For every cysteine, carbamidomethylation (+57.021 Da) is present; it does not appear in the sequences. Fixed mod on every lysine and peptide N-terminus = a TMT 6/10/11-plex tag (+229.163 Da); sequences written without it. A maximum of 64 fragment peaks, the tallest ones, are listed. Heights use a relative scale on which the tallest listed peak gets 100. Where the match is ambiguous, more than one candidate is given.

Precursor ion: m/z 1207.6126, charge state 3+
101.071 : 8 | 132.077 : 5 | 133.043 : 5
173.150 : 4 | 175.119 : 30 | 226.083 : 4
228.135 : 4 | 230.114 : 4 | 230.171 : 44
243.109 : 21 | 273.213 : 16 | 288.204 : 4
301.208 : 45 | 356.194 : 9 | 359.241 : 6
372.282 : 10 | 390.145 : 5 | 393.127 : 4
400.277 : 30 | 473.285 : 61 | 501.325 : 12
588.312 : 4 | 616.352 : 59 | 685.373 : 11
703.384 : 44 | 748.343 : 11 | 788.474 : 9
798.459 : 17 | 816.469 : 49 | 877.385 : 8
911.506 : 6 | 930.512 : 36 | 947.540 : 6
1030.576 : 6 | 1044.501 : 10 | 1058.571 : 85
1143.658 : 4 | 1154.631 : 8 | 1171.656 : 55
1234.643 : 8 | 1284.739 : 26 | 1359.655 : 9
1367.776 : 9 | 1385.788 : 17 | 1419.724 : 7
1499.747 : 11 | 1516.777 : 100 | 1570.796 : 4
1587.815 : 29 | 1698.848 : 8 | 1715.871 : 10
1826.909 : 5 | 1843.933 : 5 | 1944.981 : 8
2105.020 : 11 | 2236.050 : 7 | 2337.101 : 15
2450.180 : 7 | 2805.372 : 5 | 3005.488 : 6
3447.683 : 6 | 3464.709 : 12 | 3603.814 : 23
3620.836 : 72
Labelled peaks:
y(1) +R 175.119
y(2) +L 288.204
y(3) +A 359.241
y(4) +N 473.285
y(5) +D 588.312
y(6) +C 748.343
y(7) +E 877.385
y(8) +K 1234.643
y(10) +GQ 1419.724
y(12) +AP 1587.815
y(13) +Q 1715.871
y(14) +Q 1843.933
y(15) +T 1944.981
y(17) +MC 2236.050
y(18) +T 2337.101
y(19) +I 2450.180
y(22) +NQL 2805.372
y(24) +SI 3005.488
b(1) +A 301.208
b(2) +V 400.277
b(3) +T 501.325
b(4) +D 616.352
b(5) +S 703.384
b(6) +I 816.469
b(7) +N 930.512
b(8) +Q 1058.571
b(9) +L 1171.656
b(10) +I 1284.739
b(11) +T 1385.788
y(12)-NH3 1570.796
y(13)-NH3 1698.848
y(14)-NH3 1826.909
y(16)-NH3 2+ 1044.501
b(5)-H2O 685.373
b(6)-H2O 798.459
b(9)-NH3 1154.631
b(11)-H2O 1367.776
a(1) 273.213
a(2) 372.282
a(6) 788.474
a(8) 1030.576
a(9) 1143.658
precursor 3620.836
IN internal 228.135
TQ internal 230.114
NQ internal 243.109
INQ internal 356.194
CTQ internal 390.145
TMC internal 393.127
immonium Q 101.071
immonium C(cam) 133.043
cleaved tag 230.171
Rank 1: AVTDSINQLITMCTQQAPGQKECDNALR
Probability: 0.99
Competing matches: none
Modifications: only the fixed ones
Chemical formula: C144[13C]8H256N42[15N]2O51S3
Explained intensity: 83%
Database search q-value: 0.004
Protein: Talin-1 (TLN1, Q9Y490)
Measured neutral mass: 3619.816 Da

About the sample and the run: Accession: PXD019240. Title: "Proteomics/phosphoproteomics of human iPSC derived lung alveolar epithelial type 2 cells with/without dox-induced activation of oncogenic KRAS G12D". The sample material stems from Homo sapiens. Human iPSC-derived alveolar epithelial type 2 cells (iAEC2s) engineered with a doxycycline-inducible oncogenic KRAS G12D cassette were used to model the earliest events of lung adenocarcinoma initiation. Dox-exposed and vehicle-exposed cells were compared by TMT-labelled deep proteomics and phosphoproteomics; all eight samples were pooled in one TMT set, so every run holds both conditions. Sample conditions: strain: iPSC line with NKX2-1 GFP and SFTPC tdTomato reporters; material: iPSC-derived alveolar epithelial type 2 cells; genotype: doxycycline-inducible KRAS G12D in AAVS1; extract: whole proteome; tmt mix: doxycycline vs vehicle. The proteins underwent trypsin digestion. Acquired on Q Exactive HF-X. Multiply charged fragments may be listed at their singly charged m/z, since the data were charge-deconvoluted.